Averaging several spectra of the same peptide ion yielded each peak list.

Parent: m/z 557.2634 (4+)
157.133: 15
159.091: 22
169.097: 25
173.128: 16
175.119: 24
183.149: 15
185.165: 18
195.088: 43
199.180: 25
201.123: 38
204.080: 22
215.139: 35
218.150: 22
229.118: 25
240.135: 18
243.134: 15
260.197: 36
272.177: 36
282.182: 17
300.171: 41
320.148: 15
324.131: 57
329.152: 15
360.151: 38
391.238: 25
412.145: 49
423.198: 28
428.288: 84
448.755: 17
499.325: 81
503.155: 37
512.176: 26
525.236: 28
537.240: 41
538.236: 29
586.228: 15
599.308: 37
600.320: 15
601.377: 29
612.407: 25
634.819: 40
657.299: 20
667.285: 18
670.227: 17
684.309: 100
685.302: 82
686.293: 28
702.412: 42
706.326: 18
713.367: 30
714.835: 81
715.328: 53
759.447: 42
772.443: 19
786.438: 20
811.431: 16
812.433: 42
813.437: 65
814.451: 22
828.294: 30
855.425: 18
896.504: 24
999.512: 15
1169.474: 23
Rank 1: GHEVN(+0.98)FIC(+57.02)ADDAHGTPIMLK (99%)
Molecular formula: C96H148N26O31S2
Matched intensity: 31%
Bonds covered: 12 of 19
Species: Escherichia coli
Peak labels: 195.088 = b2; 260.197 = y2; 324.131 = b3; 391.238 = y3; 423.198 = b4; 448.755 = y8++; 599.308 = y11++; 601.377 = y5; 634.819 = y12++; 657.299 = a6; 667.285 = b6-H2O; 685.302 = b6; 706.326 = y13-NH3++; 714.835 = y13++; 715.328 = y13++ isotope; 759.447 = y7; 896.504 = y8

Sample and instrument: organism=Escherichia coli. Which fragmentation method? HCD.